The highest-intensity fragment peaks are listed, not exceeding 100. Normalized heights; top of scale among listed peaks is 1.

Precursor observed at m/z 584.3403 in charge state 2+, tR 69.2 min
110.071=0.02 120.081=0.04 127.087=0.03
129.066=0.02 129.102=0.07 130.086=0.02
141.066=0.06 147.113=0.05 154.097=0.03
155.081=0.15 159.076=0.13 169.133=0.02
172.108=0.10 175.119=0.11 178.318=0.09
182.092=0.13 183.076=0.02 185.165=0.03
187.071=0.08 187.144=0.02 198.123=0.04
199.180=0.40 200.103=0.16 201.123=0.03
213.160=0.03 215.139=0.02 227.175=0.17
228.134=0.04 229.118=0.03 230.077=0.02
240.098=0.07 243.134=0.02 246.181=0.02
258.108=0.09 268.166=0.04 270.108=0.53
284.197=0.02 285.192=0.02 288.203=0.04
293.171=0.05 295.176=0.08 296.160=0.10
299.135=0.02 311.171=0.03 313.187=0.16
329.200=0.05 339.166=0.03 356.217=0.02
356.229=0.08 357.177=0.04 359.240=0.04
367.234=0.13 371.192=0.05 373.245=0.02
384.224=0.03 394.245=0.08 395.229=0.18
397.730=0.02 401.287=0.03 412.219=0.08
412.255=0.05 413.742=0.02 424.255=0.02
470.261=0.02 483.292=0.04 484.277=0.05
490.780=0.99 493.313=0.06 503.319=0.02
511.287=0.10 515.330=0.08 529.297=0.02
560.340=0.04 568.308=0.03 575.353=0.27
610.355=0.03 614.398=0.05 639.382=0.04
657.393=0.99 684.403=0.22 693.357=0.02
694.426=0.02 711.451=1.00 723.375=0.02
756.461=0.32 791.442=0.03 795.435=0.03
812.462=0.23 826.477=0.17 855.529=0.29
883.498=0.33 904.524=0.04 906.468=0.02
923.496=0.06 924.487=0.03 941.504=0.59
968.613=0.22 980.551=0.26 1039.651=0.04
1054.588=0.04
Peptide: LIEQVPELAR, 50% or LLEQVPELAR, 50%
Peaks accounted for, assuming the first: 175.119 y1 +R; 359.240 y3 +LA; 293.171 y5^2 +PE; 684.403 y6 +V; 812.462 y7 +Q; 941.504 y8 +E; 1054.588 y9 +I; 227.175 b2 +LI; 356.217 b3 +E; 484.277 b4 +Q; 568.308 y5-NH3; 795.435 y7-NH3; 397.730 y7-H2O^2; 923.496 y8-H2O; 199.180 a2
Probably mixed in: QAIVVPGSGLVK/2 at m/z 584.36, with 147.113 y1; 200.103 b2; 246.181 y2; 313.187 b3; 412.255 b4; 503.319 y5; 560.340 y6; 657.393 y7; 756.461 y8; 855.529 y9; 968.613 y10; 1039.651 y11

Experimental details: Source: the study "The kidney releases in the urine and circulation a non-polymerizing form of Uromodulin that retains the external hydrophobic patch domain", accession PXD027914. Sample details: organism: Homo sapiens; method: Orbitrap Fusion Lumos, trypsin digest, EThcD. Proteins were cut into peptides with trypsin. Ion dissociation was performed by HCD.